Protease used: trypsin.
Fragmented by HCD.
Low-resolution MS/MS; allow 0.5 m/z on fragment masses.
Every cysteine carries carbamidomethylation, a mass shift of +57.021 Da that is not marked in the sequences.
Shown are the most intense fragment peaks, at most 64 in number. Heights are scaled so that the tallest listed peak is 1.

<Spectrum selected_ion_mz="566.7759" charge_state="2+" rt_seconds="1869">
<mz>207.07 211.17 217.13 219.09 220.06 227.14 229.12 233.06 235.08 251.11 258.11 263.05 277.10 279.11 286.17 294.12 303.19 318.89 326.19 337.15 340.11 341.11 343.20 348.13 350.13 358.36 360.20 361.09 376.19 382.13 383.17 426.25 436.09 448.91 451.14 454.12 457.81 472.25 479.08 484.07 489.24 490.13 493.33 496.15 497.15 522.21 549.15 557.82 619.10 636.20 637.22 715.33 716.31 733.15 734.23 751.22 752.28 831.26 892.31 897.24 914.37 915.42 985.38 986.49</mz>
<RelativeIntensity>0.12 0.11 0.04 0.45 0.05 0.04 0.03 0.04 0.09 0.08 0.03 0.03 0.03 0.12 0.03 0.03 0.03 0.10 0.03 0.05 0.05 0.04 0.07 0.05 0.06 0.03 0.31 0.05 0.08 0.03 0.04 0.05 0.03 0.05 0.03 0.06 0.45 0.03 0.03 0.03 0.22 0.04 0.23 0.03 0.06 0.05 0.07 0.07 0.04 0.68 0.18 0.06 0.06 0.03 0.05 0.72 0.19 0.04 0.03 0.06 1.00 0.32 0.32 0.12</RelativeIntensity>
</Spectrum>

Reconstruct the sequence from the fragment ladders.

Precursor m/z = 566.7759, charge = 2+, neutral mass = 1131.537 Da.

From the C-terminus, the y series, with water plus one proton (19.018) as its origin:
y2 303.19: +284.17 = perhaps F + H, or H + M(+15.99), or K/Q + R (order unknown)
y3 360.20: +57.01 = G
y4 489.24: +129.04 = E
y5 636.20: +146.96 = F
y6 751.22: +115.02 = D
y7 914.37: +163.15 = Y
y8 985.38: +71.01 = A
Subtract the last y ion from the whole peptide (MH+): 147.16 = F

b series, reading in from the N-terminus, initial value a proton (1.007):
b2 219.09: +218.08 = perhaps A + F, or A + M(+15.99), or M + S (order unknown)
b3 382.13: +163.04 = Y
b4 497.15: +115.02 = D

From these steps alone: FAYDFEG{284.17}.

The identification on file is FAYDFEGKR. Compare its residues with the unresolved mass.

284.17: KR, 284.196 by calculation
Whole peptide: calculated 1131.535 Da, measured 1131.537.

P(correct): 0.99
Fragment ions: 303.19 = y2 +KR, 360.20 = y3 +G, 489.24 = y4 +E, 636.20 = y5 +F, 318.89 = y5^2+, 751.22 = y6 +D, 914.37 = y7 +Y, 457.81 = y7^2+, 985.38 = y8 +A, 493.33 = y8^2+, 219.09 = b2 +FA, 382.13 = b3 +Y, 497.15 = b4 +D, 286.17 = y2-NH3, 343.20 = y3-NH3, 472.25 = y4-NH3, 479.08 = b4-H2O, 361.09 = y3 iso1, 490.13 = y4 iso1, 637.22 = y5 iso1, 752.28 = y6 iso1, 915.42 = y7 iso1, 986.49 = y8 iso1